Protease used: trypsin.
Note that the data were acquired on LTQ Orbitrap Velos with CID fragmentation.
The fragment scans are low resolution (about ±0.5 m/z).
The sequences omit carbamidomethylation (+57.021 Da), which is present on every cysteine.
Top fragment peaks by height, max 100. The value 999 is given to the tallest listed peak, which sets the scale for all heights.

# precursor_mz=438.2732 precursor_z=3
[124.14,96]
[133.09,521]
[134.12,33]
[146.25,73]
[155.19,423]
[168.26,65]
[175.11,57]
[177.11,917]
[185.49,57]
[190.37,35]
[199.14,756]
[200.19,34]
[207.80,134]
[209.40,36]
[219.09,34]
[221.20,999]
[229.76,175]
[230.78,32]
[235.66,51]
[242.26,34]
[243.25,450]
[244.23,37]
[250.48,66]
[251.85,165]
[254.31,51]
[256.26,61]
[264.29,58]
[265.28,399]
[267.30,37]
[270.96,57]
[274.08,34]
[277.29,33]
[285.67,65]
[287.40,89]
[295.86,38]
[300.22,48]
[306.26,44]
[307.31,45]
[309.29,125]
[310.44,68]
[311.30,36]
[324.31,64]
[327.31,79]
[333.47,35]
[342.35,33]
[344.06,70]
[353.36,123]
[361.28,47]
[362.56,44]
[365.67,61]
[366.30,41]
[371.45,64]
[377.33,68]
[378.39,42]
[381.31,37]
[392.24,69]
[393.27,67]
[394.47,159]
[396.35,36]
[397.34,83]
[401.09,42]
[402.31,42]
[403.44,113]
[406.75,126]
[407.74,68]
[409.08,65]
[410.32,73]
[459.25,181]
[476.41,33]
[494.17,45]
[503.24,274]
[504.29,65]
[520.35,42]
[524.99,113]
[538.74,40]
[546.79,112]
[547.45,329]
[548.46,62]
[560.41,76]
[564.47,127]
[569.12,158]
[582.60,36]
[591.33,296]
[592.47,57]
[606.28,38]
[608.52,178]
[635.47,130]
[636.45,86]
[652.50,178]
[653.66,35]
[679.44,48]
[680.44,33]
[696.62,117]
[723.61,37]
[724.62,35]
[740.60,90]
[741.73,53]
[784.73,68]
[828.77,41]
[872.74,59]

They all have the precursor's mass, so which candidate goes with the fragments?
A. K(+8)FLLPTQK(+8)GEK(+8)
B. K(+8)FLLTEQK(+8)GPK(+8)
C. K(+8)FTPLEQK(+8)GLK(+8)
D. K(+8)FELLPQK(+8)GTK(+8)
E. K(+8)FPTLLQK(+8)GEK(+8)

Best fit: B
Counting the matched b and y ions gives 6 for A, 11 for B, 5 for C, 3 for D and 2 for E.

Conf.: high, 85%
Fragment ions: y1+ at 155.19 | b3++ at 199.14 | y5++ at 287.40 | y3+ at 309.29 | b3+ at 397.34 | y8++ at 459.25 | b8++ at 503.24 | b6+ at 740.60 | b6+ M+1 at 741.73